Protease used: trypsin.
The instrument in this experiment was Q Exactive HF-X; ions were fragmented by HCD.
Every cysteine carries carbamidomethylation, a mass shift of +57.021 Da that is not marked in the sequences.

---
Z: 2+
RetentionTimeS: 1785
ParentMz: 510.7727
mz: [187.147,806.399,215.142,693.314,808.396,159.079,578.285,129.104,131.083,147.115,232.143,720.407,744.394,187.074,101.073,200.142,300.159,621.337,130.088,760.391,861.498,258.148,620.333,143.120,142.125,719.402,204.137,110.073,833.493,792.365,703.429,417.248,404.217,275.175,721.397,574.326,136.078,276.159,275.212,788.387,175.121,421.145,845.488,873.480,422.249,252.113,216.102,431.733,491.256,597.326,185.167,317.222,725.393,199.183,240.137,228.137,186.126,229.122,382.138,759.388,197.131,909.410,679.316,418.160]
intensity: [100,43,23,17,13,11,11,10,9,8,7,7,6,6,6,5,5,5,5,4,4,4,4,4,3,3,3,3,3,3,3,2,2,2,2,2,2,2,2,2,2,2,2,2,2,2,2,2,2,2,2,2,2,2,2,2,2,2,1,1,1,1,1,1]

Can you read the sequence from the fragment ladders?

Precursor m/z = 510.7727, charge = 2+, neutral mass = 1019.531 Da.

We read the y series from the C-terminus, starting from water plus a proton (19.018):
y1 147.115: +128.097 = K
y2 276.159: +129.044 = E
y? 404.217: +128.058 = possibly Q, or A + G (order not shown)
y? 491.256: +87.039 = S
y? 578.285: +87.029 = S
y? 693.314: +115.029 = D
y? 806.399: +113.085 = L/I
From the last y ion to the whole peptide (MH+): 214.14 = possibly L/I + T (order not shown)

These singly charged ions give only part of the sequence: {214.14}LDSS{128.058}EK. I and L are not distinguished.

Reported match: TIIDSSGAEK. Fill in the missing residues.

The gap of 214.14 is TI, calculated 214.132.
The gap of 128.058 is GA, calculated 128.059.
Whole peptide: calculated 1019.514 Da, measured 1019.531.

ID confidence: firm, 99%
Assigned peaks: y1-H2O at 129.104 | y1-NH3 at 130.088 | y1 at 147.115 | a2 at 187.147 | b2-H2O at 197.131 | b2 at 215.142 | int. SGA at 216.102 | int. ID at 229.122 | y2-H2O at 258.148 | y2 at 276.159 | y4 at 404.217 | y5 at 491.256 | y6 at 578.285 | y7 at 693.314 | y8-H2O at 788.387 | y8 at 806.399